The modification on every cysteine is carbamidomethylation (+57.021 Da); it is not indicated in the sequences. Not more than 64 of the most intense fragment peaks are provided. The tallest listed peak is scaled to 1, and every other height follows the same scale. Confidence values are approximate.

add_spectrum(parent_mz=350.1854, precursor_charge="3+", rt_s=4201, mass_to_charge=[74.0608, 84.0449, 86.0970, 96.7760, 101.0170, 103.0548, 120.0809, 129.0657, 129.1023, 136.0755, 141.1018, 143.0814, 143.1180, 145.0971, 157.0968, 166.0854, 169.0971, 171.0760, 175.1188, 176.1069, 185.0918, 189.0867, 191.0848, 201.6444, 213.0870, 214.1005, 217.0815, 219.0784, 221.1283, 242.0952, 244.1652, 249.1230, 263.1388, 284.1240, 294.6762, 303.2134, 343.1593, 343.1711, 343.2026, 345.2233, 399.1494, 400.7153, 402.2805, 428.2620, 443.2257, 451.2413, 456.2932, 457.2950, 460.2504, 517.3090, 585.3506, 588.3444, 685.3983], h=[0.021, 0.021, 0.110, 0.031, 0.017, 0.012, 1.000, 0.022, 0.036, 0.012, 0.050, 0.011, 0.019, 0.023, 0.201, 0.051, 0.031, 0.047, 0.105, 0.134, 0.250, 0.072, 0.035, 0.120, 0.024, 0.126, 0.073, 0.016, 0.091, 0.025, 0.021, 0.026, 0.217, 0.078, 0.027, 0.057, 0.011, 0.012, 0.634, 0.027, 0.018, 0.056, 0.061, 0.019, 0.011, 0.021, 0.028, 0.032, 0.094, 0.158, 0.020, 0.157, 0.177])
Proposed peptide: FTDPADVKR
Certainty: 0.99
Modifications: none
Chemical formula: C46H73N13O15
Calculated monoisotopic mass: 1047.5349 Da
Cleavages seen: 8 of 8
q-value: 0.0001
Neutral mass: 1047.534 Da
Residues the ladder does not order: none
Interpreted peaks: 175.1188 = y1; 303.2134 = y2; 402.2805 = y3; 201.6444 = y3++; 517.3090 = y4; 588.3444 = y5; 294.6762 = y5++; 685.3983 = y6; 343.2026 = y6++; 400.7153 = y7++; 451.2413 = y8++; 249.1230 = b2; 221.1283 = a2; 141.1018 = PA-CO internal; 169.0971 = PA internal; 185.0918 = DP-CO internal; 189.0867 = TD-CO internal; 213.0870 = DP internal; 217.0815 = TD internal; 284.1240 = DPA internal; 399.1494 = DPAD internal; 74.0608 = T immonium; 120.0809 = F immonium

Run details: The sample: organism: Synechococcus; treatment: cyanophage infection. Protease: trypsin. The spectra come from Q Exactive, and fragmentation was by HCD.